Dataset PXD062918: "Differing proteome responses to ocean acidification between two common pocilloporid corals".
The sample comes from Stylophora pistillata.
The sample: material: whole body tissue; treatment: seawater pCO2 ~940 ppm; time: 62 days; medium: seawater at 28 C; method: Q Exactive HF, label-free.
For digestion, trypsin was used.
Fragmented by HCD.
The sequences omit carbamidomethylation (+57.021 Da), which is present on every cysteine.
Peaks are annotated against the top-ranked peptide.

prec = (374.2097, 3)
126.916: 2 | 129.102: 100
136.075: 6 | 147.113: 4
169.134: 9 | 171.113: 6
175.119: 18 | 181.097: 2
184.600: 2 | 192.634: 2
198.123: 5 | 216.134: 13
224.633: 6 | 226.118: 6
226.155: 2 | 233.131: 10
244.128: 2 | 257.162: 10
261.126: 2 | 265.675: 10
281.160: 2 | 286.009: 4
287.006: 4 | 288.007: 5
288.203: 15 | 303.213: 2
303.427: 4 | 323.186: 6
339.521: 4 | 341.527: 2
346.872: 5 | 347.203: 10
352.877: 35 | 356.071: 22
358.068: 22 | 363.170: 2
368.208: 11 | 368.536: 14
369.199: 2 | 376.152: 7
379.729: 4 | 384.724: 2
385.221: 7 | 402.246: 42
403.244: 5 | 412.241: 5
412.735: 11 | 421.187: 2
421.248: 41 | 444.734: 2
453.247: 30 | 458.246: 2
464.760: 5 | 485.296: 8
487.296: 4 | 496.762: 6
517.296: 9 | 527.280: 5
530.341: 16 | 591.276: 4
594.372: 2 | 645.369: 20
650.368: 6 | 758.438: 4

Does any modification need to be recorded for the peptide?
Yes. Modification(s): oxidation on M3.

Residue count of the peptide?
Peptide length = 9 residues.

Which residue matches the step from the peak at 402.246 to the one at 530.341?
The peaks are 128.095 apart, matching lysine (K) with residue mass 128.095.

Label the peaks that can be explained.
- y1, 175.119
- y2, 288.203
- y3, 402.246
- y4, 530.341
- y4++, 265.675
- y5, 645.369
- y5++, 323.186
- y6++, 379.729
- y7++, 453.247
- y8++, 517.296
- b2, 216.134
- b3, 363.170
- b5, 591.276
- y3-NH3, 385.221
- y4-NH3++, 257.162
- y7-CH4SO++, 421.248
- y7-NH3++, 444.734
- y8-CH4SO++, 485.296
- b2-H2O, 198.123
- b4-H2O, 458.246
- b5-CH4SO, 527.280
- p-CH4SO+++, 352.877
- p-H2O+++, 368.208
- p-NH3+++, 368.536
- int(M[Oxidation]ID), 376.152

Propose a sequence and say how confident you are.
SKM[Oxidation]IDKNLR, probability 99%

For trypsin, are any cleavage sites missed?
Yes, 2: after K2 and K6.